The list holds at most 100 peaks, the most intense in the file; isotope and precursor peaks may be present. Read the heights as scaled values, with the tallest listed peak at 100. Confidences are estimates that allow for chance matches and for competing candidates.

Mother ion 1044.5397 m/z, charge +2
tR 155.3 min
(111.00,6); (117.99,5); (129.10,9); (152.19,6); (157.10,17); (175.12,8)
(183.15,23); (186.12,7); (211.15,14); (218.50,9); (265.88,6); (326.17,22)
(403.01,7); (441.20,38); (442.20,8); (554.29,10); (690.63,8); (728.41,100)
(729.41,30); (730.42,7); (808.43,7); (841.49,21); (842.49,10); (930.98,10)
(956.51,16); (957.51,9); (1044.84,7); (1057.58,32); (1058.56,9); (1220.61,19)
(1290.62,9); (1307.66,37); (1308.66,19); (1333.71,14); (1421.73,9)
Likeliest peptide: GVAPIDDLSYTDIPNTQIR
Match probability: 99%
Modifications: none | Theoretical neutral mass: 2087.0535 Da | Intensity explained: 71% | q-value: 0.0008 | Species: Physcomitrium patens
Fragment matches: 129.10 = a2 | 157.10 = b2 | 175.12 = y1 | 183.15 = int. PI-28 | 211.15 = int. PI | 326.17 = int. PID | 441.20 = int. PIDD | 442.20 = int. PIDD isotope | 728.41 = y6 | 729.41 = y6 isotope | 841.49 = y7 | 842.49 = y7 isotope | 930.98 = y16(2+) | 956.51 = y8 | 957.51 = y8 isotope | 1290.62 = y11-17 | 1307.66 = y11 | 1308.66 = y11 isotope

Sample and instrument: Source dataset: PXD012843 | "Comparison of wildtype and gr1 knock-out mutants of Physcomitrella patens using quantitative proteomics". This one is from Physcomitrium patens. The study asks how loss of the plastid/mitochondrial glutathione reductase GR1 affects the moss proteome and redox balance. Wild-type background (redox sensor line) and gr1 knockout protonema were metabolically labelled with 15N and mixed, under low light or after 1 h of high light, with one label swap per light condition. Peptides were produced with trypsin as the protease. Peptides were fragmented with HCD and the spectra were recorded on Q Exactive.